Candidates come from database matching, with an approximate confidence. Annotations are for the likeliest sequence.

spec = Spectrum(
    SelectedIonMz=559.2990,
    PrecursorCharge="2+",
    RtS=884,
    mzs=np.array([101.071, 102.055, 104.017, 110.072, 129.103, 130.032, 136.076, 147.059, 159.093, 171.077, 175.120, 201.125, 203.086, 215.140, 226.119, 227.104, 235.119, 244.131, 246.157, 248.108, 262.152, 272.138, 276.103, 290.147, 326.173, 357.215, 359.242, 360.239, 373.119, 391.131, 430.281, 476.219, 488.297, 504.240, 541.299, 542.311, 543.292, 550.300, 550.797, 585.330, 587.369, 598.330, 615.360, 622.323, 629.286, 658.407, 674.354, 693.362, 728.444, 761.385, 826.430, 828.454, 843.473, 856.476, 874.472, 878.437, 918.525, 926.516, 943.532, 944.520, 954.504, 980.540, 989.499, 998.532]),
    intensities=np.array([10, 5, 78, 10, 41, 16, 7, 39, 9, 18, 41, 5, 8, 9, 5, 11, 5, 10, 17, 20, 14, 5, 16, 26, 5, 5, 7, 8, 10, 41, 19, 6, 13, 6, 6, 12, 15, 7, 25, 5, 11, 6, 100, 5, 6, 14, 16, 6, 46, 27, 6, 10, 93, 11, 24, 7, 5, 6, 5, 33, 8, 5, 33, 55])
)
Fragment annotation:
| m/z | ion |
|---|---|
| 175.120 | y1 |
| 290.147 | y2 |
| 504.240 | y4 |
| 674.354 | y6 |
| 761.385 | y7 |
| 874.472 | y8 |
| 989.499 | y9 |
| 244.131 | b2 |
| 357.215 | b3 |
| 828.454 | b8 |
| 272.138 | y2-H2O |
| 226.119 | b2-H2O |
| 227.104 | b2-NH3 |
| 550.300 | precursor-H2O++ |
Likeliest peptide: KDLSGLVDDR
Match probability: 99%
PTMs: none; Chemical formula: C46H80N14O18; Monoisotopic mass: 1116.5775 Da; Error: +5.3 ppm; Protein match: Dinitrogenase iron-molybdenum cofactor (DEACI_1025, A0A8S0WET8); Protein positions: 8-17; Protein's organism: Acididesulfobacillus acetoxydans; Residues the ladder does not order: G5-L6, V7-D8

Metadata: Sample: Acididesulfobacillus acetoxydans. Sample details: strain: DSM 29876; material: cells; medium: anoxic basal medium with glycerol and yeast extract; time: mid-exponential phase; treatment: nitrate as electron acceptor (20 mM nitrate). The digestion used trypsin. Fragment spectra were generated by HCD and measured on Orbitrap Exploris 480.